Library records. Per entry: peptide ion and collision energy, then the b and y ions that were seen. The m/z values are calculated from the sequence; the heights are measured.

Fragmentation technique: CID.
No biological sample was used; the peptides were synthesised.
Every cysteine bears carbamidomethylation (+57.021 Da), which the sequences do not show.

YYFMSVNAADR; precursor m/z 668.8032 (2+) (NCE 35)
290.15 / 0.050 "y2"
327.13 / 0.340 "b2"
361.18 / 0.090 "y3"
366.69 / 0.010 "y7(2+)"
432.22 / 0.120 "y4"
474.20 / 0.360 "b3"
505.74 / 0.180 "y9(2+)"
546.26 / 0.660 "y5"
587.27 / 0.050 "y10(2+)"
605.24 / 0.140 "b4"
645.33 / 0.310 "y6"
692.27 / 0.090 "b5"
732.36 / 0.720 "y7"
791.34 / 0.190 "b6"
863.40 / 0.530 "y8"
905.39 / 0.050 "b7"
976.42 / 0.040 "b8"
1010.47 / 1.000 "y9"
1047.46 / 0.030 "b9"
1162.49 / 0.030 "b10"
1173.54 / 0.020 "y10"

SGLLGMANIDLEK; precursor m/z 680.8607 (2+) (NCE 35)
258.14 / 0.200 "b3"
276.16 / 0.030 "y2"
371.23 / 0.140 "b4"
389.24 / 0.060 "y3"
428.25 / 0.070 "b5"
467.24 / 0.010 "y8(2+)"
504.27 / 0.200 "y4"
552.29 / 0.290 "y10(2+)"
559.29 / 0.170 "b6"
608.83 / 0.090 "y11(2+)"
617.35 / 0.070 "y5"
630.33 / 0.120 "b7"
637.34 / 0.020 "y12(2+)"
731.39 / 0.270 "y6"
744.37 / 0.030 "b8"
802.43 / 0.520 "y7"
857.45 / 0.110 "b9"
933.47 / 0.250 "y8"
972.48 / 0.070 "b10"
990.49 / 1.000 "y9"
1085.57 / 0.060 "b11"
1103.58 / 0.140 "y10"
1214.61 / 0.060 "b12"

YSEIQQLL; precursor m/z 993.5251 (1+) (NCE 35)
373.24 / 0.010 "y3"
380.15 / 0.020 "b3"
493.23 / 0.040 "b4"
501.30 / 0.060 "y4"
614.39 / 0.030 "y5"
621.29 / 0.110 "b5"
743.43 / 0.010 "y6"
749.35 / 0.240 "b6"
862.43 / 1.000 "b7"

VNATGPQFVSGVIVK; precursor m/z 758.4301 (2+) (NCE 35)
214.12 / 0.012 "b2"
246.18 / 0.049 "y2"
285.16 / 0.099 "b3"
351.23 / 0.025 "y7(2+)"
359.27 / 0.210 "y3"
386.20 / 0.123 "b4"
443.22 / 0.111 "b5"
458.33 / 0.037 "y4"
515.36 / 0.111 "y5"
537.32 / 0.062 "y10(2+)"
565.83 / 0.074 "y11(2+)"
602.39 / 0.506 "y6"
616.36 / 0.321 "y12(2+)"
651.87 / 0.629 "y13(2+)"
668.34 / 0.037 "b7"
701.46 / 0.271 "y7"
708.90 / 0.123 "y14(2+)"
815.40 / 0.062 "b8"
848.52 / 0.185 "y8"
914.47 / 0.123 "b9"
976.58 / 0.012 "y9"
1001.51 / 0.049 "b10"
1058.53 / 0.037 "b11"
1073.64 / 0.876 "y10"
1130.66 / 1.000 "y11"
1157.59 / 0.185 "b12"
1231.70 / 0.481 "y12"
1270.68 / 0.099 "b13"
1302.74 / 0.148 "y13"
1369.75 / 0.136 "b14"

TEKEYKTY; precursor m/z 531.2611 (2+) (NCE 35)
182.08 / 0.170 "y1"
231.10 / 0.220 "b2"
283.13 / 0.420 "y2"
352.17 / 0.030 "y5(2+)"
359.19 / 0.070 "b3"
390.20 / 0.110 "b6(2+)"
411.22 / 0.140 "y3"
416.22 / 1.000 "y6(2+)"
440.72 / 0.820 "b7(2+)"
480.74 / 0.100 "y7(2+)"
488.24 / 0.310 "b4"
574.29 / 0.250 "y4"
651.30 / 0.330 "b5"
703.33 / 0.340 "y5"
779.39 / 0.750 "b6"
831.42 / 0.570 "y6"
880.44 / 0.100 "b7"

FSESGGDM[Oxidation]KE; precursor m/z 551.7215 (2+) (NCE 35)
235.11 / 0.420 "b2"
276.16 / 0.170 "y2"
298.12 / 0.010 "y5(2+)"
364.15 / 0.100 "b3"
370.15 / 0.010 "y7(2+)"
423.19 / 0.460 "y3"
434.67 / 0.120 "y8(2+)"
451.18 / 0.290 "b4"
478.19 / 0.250 "b9(2+)"
508.20 / 0.070 "b5"
538.22 / 0.140 "y4"
595.24 / 0.300 "y5"
652.26 / 0.850 "y6"
680.25 / 0.250 "b7"
739.29 / 1.000 "y7"
827.29 / 0.100 "b8"
868.34 / 0.910 "y8"
955.37 / 0.500 "y9"

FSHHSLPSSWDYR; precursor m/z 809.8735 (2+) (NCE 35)
338.18 / 0.540 "y2"
372.17 / 0.080 "b3"
453.21 / 0.030 "y3"
509.23 / 0.130 "b4"
555.76 / 0.020 "y9(2+)"
596.26 / 0.110 "b5"
624.29 / 0.110 "y10(2+)"
639.29 / 0.040 "y4"
692.82 / 0.560 "y11(2+)"
709.34 / 0.390 "b6"
722.82 / 0.010 "b12(2+)"
726.32 / 0.030 "y5"
736.34 / 0.060 "y12(2+)"
893.43 / 0.020 "b8"
910.41 / 1.000 "y7"
1023.49 / 0.240 "y8"
1110.52 / 0.490 "y9"
1166.54 / 0.020 "b10"
1247.58 / 0.340 "y10"
1281.56 / 0.470 "b11"
1444.63 / 0.030 "b12"

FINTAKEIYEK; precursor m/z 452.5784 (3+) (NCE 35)
147.11 / 0.020 "y1"
261.16 / 0.090 "b2"
276.16 / 0.010 "y2"
375.20 / 0.030 "b3"
402.72 / 0.020 "b7(2+)"
405.22 / 0.020 "y6(2+)"
439.22 / 0.050 "y3"
440.74 / 0.130 "y7(2+)"
491.27 / 0.050 "y8(2+)"
540.79 / 0.080 "b9(2+)"
547.29 / 0.020 "b5"
548.29 / 1.000 "y9(2+)"
552.30 / 0.030 "y4"
604.83 / 0.390 "y10(2+)"
681.35 / 0.030 "y5"
804.43 / 0.010 "b7"
809.44 / 0.010 "y6"
880.48 / 0.010 "y7"